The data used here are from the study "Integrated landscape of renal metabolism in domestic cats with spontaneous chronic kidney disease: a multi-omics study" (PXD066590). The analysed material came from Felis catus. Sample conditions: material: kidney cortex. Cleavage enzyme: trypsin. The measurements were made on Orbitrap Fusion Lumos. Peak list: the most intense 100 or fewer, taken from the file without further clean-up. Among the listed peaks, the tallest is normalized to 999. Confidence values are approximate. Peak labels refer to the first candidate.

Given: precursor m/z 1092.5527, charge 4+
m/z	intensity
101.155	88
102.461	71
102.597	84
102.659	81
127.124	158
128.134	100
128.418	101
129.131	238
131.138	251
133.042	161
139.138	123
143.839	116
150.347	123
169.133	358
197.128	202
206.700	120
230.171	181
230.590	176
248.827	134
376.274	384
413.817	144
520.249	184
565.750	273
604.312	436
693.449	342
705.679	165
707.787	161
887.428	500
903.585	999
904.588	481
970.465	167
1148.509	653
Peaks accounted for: 376.274 is y1 +K[TMT6plex] | 693.449 is y4 +GFL | 903.585 is y6 +PL | 604.312 is b4 | 887.428 is b7 +PGE | 1148.509 is b9 +TC[Carbamidomethyl] | 970.465 is b8-H2O | 169.133 is PV-CO internal | 197.128 is PV internal | 133.042 is imm C(cam) | 230.171 is intact tag | 127.124 is reporter ion | 128.134 is reporter ion | 129.131 is reporter ion | 131.138 is reporter ion | 904.588 is y6+i
Suggested sequence: [TMT6plex]-EASSPGETC[Carbamidomethyl]PVLVEC[Carbamidomethyl]EDGGC[Carbamidomethyl]FPAHHVIVTVPLGFLK[TMT6plex]
Probability correct: 60%
Not ruled out: other, 40%
Precursor neutral mass: 4366.182 Da